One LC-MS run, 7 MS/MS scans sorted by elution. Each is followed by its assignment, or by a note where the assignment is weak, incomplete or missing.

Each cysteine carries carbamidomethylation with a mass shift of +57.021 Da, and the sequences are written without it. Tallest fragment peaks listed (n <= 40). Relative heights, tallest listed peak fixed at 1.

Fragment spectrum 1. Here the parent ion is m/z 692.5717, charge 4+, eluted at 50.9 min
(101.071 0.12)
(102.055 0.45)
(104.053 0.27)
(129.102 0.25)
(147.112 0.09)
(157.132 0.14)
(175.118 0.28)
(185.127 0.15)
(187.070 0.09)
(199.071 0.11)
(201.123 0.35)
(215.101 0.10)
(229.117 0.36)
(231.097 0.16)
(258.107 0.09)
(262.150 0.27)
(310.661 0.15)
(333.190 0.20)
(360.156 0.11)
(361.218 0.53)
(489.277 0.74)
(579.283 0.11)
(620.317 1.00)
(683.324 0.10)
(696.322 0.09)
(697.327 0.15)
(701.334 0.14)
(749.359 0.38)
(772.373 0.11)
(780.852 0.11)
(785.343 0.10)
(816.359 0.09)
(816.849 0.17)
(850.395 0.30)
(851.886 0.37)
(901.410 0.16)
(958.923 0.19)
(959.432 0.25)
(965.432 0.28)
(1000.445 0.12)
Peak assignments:
y5 620.317
y4 489.277
y3 361.218
E immonium 102.055
y6 749.359
b16²⁺ 851.886
b2 229.117
a2 201.123
y7 850.395
y8 965.432
y1 175.118
y2 262.150
M immonium 104.053
b18²⁺+i 959.432
b18²⁺ 958.923
b17²⁺ 901.410
internal ET 231.097
y5²⁺ 310.661
b6 701.334
Q immonium 101.071
b19-H2O²⁺ 1000.445
b7 772.373
b14²⁺ 780.852
b6-H2O 683.324
internal VD 215.101
internal GE 187.070
internal EAG 258.107
b15²⁺ 816.359
Best hit: VETNKEAGEEETKDAAVDTEMQVSR selected as M+1
P(correct): 0.99
Molecular formula: C111H184N32O48S

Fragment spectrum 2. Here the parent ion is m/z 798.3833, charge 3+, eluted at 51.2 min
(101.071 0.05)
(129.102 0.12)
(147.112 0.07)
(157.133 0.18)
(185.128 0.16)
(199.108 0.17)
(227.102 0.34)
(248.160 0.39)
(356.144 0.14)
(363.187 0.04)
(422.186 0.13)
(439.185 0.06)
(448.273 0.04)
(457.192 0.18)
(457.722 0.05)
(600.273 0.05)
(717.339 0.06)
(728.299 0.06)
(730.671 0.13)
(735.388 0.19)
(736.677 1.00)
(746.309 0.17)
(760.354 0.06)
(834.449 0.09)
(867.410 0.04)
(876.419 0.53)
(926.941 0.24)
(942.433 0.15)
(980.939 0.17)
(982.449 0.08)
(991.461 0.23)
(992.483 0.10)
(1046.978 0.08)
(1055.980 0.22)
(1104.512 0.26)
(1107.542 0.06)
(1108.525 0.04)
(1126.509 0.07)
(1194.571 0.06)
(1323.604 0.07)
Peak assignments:
y19³⁺ 736.677
y15²⁺ 876.419
y2 248.160
internal PE 227.102
y19²⁺ 1104.512
y16²⁺ 926.941
y17²⁺ 991.461
y18²⁺ 1055.980
a2 157.133
internal PEET 457.192
internal TP 199.108
b2 185.128
internal PEE 356.144
y1-H2O 129.102
y17-H2O²⁺ 982.449
y18-H2O²⁺ 1046.978
y1 147.112
y20³⁺ 760.354
y15-H2O²⁺ 867.410
y3 363.187
Best hit: IAPEETPAAEEKTEEKFEDTK selected as M+1
P(correct): 0.90
Molecular formula: C103H162N24O41

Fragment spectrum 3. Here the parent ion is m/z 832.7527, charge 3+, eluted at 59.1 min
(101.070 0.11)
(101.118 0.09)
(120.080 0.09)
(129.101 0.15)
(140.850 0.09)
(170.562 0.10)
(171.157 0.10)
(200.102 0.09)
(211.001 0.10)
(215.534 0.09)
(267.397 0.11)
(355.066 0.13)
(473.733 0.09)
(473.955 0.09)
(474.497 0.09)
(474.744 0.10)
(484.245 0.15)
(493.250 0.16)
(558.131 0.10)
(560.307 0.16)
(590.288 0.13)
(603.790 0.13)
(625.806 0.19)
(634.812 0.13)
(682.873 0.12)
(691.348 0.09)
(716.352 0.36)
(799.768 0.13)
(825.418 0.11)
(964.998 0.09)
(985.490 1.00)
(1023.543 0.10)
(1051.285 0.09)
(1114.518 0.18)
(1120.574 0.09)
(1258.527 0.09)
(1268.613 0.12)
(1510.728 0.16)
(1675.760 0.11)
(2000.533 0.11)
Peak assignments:
y9 985.490
y6 716.352
b12-H2O²⁺ 625.806
y10 1114.518
b14 1510.728
y9²⁺ 493.250
y9-H2O²⁺ 484.245
b11-H2O²⁺ 590.288
b12²⁺ 634.812
b12 1268.613
b7 825.418
Q immonium 101.070
b13²⁺ 691.348
Best hit: LDNRPQTPSSTALEPATPEEVSR selected as M+1
P(correct): 0.60

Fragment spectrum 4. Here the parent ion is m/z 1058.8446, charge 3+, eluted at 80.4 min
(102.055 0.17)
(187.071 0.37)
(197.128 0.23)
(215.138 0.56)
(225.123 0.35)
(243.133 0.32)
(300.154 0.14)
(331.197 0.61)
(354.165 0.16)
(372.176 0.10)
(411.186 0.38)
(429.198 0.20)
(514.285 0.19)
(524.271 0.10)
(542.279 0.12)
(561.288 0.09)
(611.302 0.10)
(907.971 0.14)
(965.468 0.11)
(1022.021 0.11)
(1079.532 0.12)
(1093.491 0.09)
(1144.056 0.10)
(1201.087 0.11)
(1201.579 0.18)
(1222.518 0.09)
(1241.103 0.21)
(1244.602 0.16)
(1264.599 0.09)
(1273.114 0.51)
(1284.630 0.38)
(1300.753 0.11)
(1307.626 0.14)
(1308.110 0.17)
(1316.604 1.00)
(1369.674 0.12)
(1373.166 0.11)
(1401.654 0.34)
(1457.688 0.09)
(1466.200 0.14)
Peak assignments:
y23²⁺ 1316.604
y3 331.197
a2 215.138
y22²⁺ 1273.114
b4-H2O 411.186
y23-CH4SO²⁺ 1284.630
internal EG 187.071
b2-H2O 225.123
y25²⁺ 1401.654
b2 243.133
y22-CH4SO²⁺ 1241.103
b4 429.198
a5 514.285
y20²⁺+i 1201.579
y23-NH3²⁺ 1308.110
a1 102.055
b3-H2O 354.165
y21²⁺ 1244.602
y26²⁺ 1466.200
y15²⁺ 907.971
y23-H2O²⁺ 1307.626
internal LEG 300.154
y18²⁺ 1079.532
b5 542.279
y25-CH4SO²⁺ 1369.674
y16²⁺ 965.468
y17²⁺ 1022.021
y20²⁺ 1201.087
y24²⁺ 1373.166
b6-H2O 611.302
b5-H2O 524.271
y19²⁺ 1144.056
b3 372.176
y22-NH3²⁺ 1264.599
y10 1222.518
y9 1093.491
y5 561.288
y26-NH3²⁺ 1457.688
Best hit: ELEGLSGSNEDIDRPLLLEQEM[Oxidation]QTEPSK selected as M+1
P(correct): 0.99
Molecular formula: C132H217N35O53S

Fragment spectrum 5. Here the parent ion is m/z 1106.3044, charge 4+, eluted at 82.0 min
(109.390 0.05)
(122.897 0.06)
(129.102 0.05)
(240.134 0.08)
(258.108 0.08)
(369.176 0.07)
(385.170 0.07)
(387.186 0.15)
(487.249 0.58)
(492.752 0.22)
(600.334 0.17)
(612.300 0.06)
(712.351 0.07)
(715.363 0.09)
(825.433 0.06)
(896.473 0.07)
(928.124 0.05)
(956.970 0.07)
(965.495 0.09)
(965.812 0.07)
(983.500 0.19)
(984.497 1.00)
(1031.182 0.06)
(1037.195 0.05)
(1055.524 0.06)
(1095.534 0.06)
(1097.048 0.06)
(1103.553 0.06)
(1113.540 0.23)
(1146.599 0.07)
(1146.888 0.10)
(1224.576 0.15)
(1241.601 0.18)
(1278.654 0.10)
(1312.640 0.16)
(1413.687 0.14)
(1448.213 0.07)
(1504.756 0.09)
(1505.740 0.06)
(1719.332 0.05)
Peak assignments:
y9 984.497
y4 487.249
y10 1113.540
y9²⁺ 492.752
b9 983.500
y11 1241.601
y5 600.334
y12 1312.640
b3 387.186
y11-NH3 1224.576
y13 1413.687
b12 1278.654
y31³⁺ 1146.888
b27²⁺ 1504.756
y6 715.363
b9-H2O 965.495
internal EQ 258.108
b2-H2O 240.134
b26²⁺ 1448.213
b26³⁺ 965.812
b6 712.351
internal PTAD 385.170
b3-H2O 369.176
b8 896.473
b7 825.433
y10-H2O 1095.534
b30³⁺ 1103.553
y11-H2O²⁺ 612.300
b25³⁺ 928.124
y1-H2O 129.102
b28³⁺ 1037.195
b31²⁺ 1719.332
Best hit: EKEPEVIASPPTPPEQHDEKDTVDILLTAQEPTADLPQDK selected as M+1
P(correct): 0.90
Molecular formula: C192H306N48O71

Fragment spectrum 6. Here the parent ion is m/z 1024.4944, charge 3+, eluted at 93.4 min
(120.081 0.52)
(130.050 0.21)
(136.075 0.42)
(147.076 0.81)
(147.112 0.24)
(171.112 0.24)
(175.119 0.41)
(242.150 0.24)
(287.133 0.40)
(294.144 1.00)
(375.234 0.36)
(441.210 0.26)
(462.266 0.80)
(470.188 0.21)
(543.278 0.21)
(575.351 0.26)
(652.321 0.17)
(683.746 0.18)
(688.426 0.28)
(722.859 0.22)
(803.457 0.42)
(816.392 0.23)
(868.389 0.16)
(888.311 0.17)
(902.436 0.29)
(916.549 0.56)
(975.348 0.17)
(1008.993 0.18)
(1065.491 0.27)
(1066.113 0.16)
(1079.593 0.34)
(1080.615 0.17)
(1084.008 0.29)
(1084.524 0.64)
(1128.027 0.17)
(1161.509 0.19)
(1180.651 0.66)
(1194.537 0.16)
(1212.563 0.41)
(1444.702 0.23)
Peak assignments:
y4 462.266
y10 1180.651
y8 916.549
y7 803.457
Y immonium 136.075
y1 175.119
y3 375.234
y9 1079.593
y20²⁺ 1084.008
y6 688.426
y5 575.351
b2 242.150
b7 816.392
internal PGEGE 470.188
Best hit: LQEQSMVSPGEGESTDDVTYLDLLSTVR selected as M+2
P(correct): 0.90
Molecular formula: C129H209N33O51S

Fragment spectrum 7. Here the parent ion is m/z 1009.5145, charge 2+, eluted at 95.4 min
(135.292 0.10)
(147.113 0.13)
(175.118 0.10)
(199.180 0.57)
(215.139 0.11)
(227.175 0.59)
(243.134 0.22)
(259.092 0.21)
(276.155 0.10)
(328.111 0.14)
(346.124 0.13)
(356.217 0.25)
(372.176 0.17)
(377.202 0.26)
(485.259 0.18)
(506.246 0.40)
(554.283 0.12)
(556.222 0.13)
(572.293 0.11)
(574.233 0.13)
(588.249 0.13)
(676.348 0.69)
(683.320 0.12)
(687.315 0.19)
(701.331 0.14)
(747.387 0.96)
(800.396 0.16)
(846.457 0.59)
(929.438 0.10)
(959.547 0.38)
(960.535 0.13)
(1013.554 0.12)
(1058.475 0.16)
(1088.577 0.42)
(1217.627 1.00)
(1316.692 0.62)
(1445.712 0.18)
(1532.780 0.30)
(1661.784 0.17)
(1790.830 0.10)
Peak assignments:
y11 1217.627
y7 747.387
y6 676.348
y12 1316.692
y8 846.457
b2 227.175
a2 199.180
y10 1088.577
y4 506.246
y9 959.547
y14 1532.780
y3 377.202
b3 356.217
internal LE 243.134
internal EE 259.092
y13 1445.712
b4 485.259
internal LEE 372.176
y15 1661.784
b9 1058.475
b7 800.396
internal EES-H2O 328.111
b6 701.331
internal EES 346.124
y1 147.113
b5-H2O 554.283
b6-H2O 683.320
internal LE-CO 215.139
b5 572.293
y2 276.155
y16 1790.830
b8 929.438
Best hit: LLEESEVEEIVAGIETEK selected as M+1
P(correct): 0.99
Molecular formula: C87H145N19O35

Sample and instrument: Sample: Marchantia polymorpha. Protein digestion was performed with trypsin. Instrument used: Q Exactive Plus. Fragmentation used: HCD.